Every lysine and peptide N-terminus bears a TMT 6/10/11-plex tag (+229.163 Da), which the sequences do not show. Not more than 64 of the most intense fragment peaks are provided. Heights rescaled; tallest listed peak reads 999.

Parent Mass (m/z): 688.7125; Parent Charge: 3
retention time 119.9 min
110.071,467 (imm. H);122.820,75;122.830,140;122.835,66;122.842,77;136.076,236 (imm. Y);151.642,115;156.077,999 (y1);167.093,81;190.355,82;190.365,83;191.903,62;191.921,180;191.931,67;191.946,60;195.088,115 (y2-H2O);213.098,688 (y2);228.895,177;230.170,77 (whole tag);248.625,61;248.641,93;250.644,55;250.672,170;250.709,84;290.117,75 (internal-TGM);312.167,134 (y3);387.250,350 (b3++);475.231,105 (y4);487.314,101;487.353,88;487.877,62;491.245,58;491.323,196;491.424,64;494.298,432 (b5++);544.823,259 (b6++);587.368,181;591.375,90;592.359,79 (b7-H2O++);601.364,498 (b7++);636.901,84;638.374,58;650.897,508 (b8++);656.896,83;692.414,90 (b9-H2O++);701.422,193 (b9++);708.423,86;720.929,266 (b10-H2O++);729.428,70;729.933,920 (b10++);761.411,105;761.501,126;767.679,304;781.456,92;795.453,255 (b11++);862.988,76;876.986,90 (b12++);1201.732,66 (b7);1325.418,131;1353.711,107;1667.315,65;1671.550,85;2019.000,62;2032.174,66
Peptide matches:
1. AKDVDTLVTGMYVGH [99%]
Modifications: only the fixed ones; Chemical formula: C86[13C]8H152N20[15N]2O27S; Monoisotopic mass: 2063.1127 Da; Precursor mass error: +1.4 ppm; Intensity explained: 62%; Bond coverage: 11 of 14; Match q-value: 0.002; Protein: Probable nitronate monooxygenase (BWR10_10110, A0A171J788); Protein positions: 212-226; Species: Lacticaseibacillus rhamnosus; Neutral mass: 2063.116 Da; Peptide ends: one end was not made by the enzyme; Residues the ladder does not order: A1-D3, V4-D5

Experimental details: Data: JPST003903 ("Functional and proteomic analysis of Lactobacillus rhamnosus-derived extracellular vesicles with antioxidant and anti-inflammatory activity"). Derived from Lacticaseibacillus rhamnosus. The sample: strain: BS-Pro-8 (KCTC 15876BP); material: bacterial vesicles (extracellular vesicles and cell-derived vesicles, pooled); method: TMT 6-plex, nano-LC C18, Orbitrap Exploris 480; tmt channels: extracellular vesicles and cell-derived vesicles. The digestion used trypsin. Fragmentation mode: HCD.